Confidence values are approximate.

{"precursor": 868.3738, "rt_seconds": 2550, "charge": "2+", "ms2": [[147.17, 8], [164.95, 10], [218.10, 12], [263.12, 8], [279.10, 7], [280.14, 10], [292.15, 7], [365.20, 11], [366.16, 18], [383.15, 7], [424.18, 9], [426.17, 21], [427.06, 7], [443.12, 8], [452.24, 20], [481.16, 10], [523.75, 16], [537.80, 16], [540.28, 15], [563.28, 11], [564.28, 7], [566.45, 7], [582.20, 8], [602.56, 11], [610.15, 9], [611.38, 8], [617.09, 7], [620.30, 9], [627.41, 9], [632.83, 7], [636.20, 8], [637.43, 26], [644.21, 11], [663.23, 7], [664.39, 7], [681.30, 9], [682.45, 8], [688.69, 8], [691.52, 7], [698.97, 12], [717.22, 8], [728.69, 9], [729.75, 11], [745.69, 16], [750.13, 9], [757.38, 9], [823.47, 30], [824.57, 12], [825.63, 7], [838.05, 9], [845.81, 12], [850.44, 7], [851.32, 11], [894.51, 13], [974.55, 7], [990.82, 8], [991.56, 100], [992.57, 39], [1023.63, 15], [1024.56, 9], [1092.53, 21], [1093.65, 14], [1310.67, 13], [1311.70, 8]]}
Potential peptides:
- YDM[Oxidation]W[Dioxidation]TPAWNASFAK | probable, 90%
Mods: oxidation on M3 and dioxidation on W4
Elemental formula: C80H106N18O24S
Mass error: -1.0 ppm
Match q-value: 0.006
From protein: Extracellular solute-binding protein family 1 (Ccel_2112, B8I424)
Residues: 271-284
Organism: Ruminiclostridium cellulolyticum
Measured neutral mass: 1734.733 Da
Order not fixed by the main ion series: Y1-D2, N9-A10
Peaks accounted for:
147.17  y_1
218.10  y_2
365.20  y_3
452.24  y_4
637.43  y_6
823.47  y_7
894.51  y_8
991.56  y_9
1092.53  y_10
1310.67  y_11
279.10  b_2
426.17  b_3
644.21  b_4
620.30  y_6-NH3
974.55  y_9-NH3
717.22  a_5
427.06  b_3 isotope
824.57  y_7 isotope
992.57  y_9 isotope
1093.65  y_10 isotope
1311.70  y_11 isotope

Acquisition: Protease used: trypsin. The fragmentation method was HCD, and the measurements were made on LTQ Orbitrap Elite. Low-resolution MS/MS; allow 0.5 m/z on fragment masses.